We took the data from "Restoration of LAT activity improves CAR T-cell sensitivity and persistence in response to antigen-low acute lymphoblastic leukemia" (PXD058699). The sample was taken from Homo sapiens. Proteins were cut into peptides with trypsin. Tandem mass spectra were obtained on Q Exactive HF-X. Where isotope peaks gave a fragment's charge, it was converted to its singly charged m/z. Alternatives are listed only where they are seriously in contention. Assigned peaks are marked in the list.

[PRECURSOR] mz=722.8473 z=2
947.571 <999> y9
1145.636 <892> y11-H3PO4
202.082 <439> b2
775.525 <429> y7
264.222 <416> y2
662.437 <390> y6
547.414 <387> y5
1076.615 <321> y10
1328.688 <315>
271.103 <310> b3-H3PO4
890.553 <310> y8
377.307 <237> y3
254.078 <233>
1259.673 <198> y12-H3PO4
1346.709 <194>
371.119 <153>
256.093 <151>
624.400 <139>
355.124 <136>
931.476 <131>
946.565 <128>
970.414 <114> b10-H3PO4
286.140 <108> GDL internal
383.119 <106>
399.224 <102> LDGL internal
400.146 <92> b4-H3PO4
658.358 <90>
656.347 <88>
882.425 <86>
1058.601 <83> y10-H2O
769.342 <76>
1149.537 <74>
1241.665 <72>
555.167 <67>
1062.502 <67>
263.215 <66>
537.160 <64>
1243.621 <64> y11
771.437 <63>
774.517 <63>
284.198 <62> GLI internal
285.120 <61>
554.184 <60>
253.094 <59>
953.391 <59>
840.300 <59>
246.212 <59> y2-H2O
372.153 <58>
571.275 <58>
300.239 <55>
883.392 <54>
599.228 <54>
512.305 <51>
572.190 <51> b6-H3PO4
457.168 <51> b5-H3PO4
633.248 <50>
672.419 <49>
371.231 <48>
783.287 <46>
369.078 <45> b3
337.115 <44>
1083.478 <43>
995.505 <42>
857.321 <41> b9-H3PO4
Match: SNS(+79.97)EGDLDGLILK(+4.03)
Conf.: near certain, 98%
Modifications: phosphorylation on S3 and a SILAC label on K13 | Molecular formula: C57H94[2H]4N15O26P | Calculated monoisotopic mass: 1443.6796 Da | Matched intensity: 64% | Cleavages seen: 9 of 12 | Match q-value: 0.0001 | Source protein: Zinc finger protein 84 (ZNF84, P51523) | Position in protein: 126-138 | Measured neutral mass: 1443.680 Da | Stretches of unproven order: S1-N2, G9-L10, L12-K13